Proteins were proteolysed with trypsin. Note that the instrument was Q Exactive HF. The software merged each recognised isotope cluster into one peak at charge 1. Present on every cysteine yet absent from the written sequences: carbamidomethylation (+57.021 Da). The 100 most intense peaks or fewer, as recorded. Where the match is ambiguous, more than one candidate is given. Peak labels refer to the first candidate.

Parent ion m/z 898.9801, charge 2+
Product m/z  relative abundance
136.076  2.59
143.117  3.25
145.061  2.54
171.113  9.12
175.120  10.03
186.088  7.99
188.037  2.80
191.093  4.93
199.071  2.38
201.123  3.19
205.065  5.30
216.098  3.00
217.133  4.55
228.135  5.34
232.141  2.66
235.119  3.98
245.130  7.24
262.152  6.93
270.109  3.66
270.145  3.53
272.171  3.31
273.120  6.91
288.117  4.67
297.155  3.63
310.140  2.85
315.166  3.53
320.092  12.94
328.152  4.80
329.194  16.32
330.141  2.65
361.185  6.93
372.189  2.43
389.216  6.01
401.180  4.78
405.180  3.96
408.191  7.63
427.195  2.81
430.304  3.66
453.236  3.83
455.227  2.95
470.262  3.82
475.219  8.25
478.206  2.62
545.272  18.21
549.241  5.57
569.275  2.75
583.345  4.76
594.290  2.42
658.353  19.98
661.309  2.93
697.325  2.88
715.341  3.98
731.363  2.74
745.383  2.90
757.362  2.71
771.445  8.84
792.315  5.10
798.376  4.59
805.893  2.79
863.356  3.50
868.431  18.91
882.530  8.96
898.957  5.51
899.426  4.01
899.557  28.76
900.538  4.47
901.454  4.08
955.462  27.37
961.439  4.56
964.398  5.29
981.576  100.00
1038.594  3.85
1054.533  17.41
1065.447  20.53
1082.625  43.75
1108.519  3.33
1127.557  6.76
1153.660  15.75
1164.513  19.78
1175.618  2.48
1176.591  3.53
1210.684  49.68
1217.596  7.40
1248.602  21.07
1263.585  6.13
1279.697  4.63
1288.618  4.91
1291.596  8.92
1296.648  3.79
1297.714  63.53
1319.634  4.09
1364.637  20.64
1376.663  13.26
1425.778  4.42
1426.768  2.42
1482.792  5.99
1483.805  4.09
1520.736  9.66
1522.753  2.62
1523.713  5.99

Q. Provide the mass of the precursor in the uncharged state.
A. The expression (m/z − 1.00728) × 2 evaluates to 1795.946 Da.

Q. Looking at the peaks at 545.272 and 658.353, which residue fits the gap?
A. Between the peaks lies a gap of 113.081, matching leucine or isoleucine (L/I), for which the residue mass is 113.084.

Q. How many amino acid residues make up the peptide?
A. 19 amino acid residues.

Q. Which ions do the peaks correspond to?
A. a2 143.117; int. GS 145.061; b2 171.113; y1 175.120; int. GQ 186.088; int. IS 201.123; int. QS 216.098; b3 228.135; int. ATP 270.145; y2 272.171; int. SGQ 273.120; b4-H2O 297.155; b4 315.166; y3 329.194; int. GSGQ 330.141; b5 372.189; y5 545.272; b7-H2O 569.275; y6 658.353; b9-H2O 697.325; b9 715.341; y7 771.445; b10-H2O 798.376; y9 981.576; y10 1082.625; y11 1153.660; y12 1210.684; y13-H2O 1279.697; y13 1297.714; y14 1425.778; y15 1482.792; y15 13C 1483.805

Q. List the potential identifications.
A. VAGSGQSGATPLIISEGPR (confidence 99%)

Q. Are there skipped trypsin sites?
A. Zero missed sites.